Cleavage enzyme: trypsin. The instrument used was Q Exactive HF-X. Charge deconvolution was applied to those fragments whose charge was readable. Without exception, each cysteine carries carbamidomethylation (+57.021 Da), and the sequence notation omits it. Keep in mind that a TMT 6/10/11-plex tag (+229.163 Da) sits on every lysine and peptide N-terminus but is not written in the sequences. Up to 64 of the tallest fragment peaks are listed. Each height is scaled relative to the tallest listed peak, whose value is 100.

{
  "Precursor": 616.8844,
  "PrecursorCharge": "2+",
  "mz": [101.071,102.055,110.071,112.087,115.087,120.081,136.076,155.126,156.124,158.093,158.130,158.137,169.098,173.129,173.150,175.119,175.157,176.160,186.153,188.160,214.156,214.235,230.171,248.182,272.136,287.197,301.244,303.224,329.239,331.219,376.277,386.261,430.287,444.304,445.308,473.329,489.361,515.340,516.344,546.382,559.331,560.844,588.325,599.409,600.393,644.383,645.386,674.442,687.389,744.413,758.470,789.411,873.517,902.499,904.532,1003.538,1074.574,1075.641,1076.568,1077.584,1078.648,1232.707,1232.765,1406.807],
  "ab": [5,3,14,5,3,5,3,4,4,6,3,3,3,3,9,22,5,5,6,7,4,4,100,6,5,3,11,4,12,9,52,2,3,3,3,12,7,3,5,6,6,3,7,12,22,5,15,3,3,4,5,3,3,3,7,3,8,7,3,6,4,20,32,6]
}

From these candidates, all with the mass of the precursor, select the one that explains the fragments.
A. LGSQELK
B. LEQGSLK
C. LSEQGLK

Chosen: C (LSEQGLK).

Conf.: fairly confident, 95%
Identified fragments: 101.071 (imm. Q); 102.055 (imm. E); 230.171 (whole tag); 376.277 (y(1)); 430.287 (b(2)); 489.361 (y(2)); 546.382 (y(3)); 559.331 (b(3)); 674.442 (y(4)); 687.389 (b(4)); 744.413 (b(5)); 1232.765 (p)